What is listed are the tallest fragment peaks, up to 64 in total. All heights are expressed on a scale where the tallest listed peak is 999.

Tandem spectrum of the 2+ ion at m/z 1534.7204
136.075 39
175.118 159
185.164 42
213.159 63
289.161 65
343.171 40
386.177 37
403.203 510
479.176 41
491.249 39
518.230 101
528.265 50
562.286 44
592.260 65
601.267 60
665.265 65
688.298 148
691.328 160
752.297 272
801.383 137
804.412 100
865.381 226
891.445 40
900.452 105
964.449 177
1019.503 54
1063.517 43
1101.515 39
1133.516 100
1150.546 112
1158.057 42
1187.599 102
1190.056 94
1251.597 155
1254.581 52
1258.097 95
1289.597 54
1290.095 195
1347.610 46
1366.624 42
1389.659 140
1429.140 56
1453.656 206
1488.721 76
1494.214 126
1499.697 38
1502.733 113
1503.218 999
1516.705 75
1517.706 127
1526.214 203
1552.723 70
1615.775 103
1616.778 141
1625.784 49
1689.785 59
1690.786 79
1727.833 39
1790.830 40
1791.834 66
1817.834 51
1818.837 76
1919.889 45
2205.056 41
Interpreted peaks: 175.118 (y1 +R), 289.161 (y2 +N), 403.203 (y3 +N), 518.230 (y4 +D), 665.265 (y5 +M[Oxidation]), 752.297 (y6 +S), 865.381 (y7 +L), 964.449 (y8 +V), 1063.517 (y9 +V), 1251.597 (y11 +TS), 1366.624 (y12 +D), 1453.656 (y13 +S), 1552.723 (y14 +V), 1689.785 (y15 +H), 1790.830 (y16 +T), 1289.597 (y23^2), 213.159 (b2 +VL), 491.249 (b4 +YD), 562.286 (b5 +A), 691.328 (b6 +E), 804.412 (b7 +L), 891.445 (b8 +S), 1019.503 (b9 +Q), 1150.546 (b10 +M), 1516.705 (b13 +QTH), 1615.775 (b14 +V), 1817.834 (b16 +SD), 386.177 (y3-NH3), 601.267 (y5-CH4SO), 688.298 (y6-CH4SO), 801.383 (y7-CH4SO), 900.452 (y8-CH4SO), 1187.599 (y11-CH4SO), 1389.659 (y13-CH4SO), 1625.784 (y15-CH4SO), 1133.516 (b10-NH3), 185.164 (a2), 1488.721 (a13), 1526.214 (p-NH3^2), 479.176 (int(YDAE)), 136.075 (immonium Y), 1517.706 (b13+i), 1616.778 (b14+i), 1690.786 (y15+i), 1791.834 (y16+i), 1818.837 (b16+i)
First choice: VLYDAELSQMQTHVSDTSVVLSM[Oxidation]DNNR, 99%
Modifications: oxidation on M23 | Protein: Keratin, type II cytoskeletal 4 (KRT4, P19013) | Protein positions: 274-300 | Organism: Homo sapiens | Precursor neutral mass: 3067.426 Da

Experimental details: The origin of the sample is Homo sapiens. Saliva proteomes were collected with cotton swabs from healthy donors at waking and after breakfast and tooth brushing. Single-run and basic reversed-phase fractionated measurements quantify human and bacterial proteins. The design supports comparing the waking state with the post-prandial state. Conditions of this sample: material: saliva; clinical group: healthy; fraction: 7. Peptides were generated by digestion with trypsin. Dissociation method: HCD.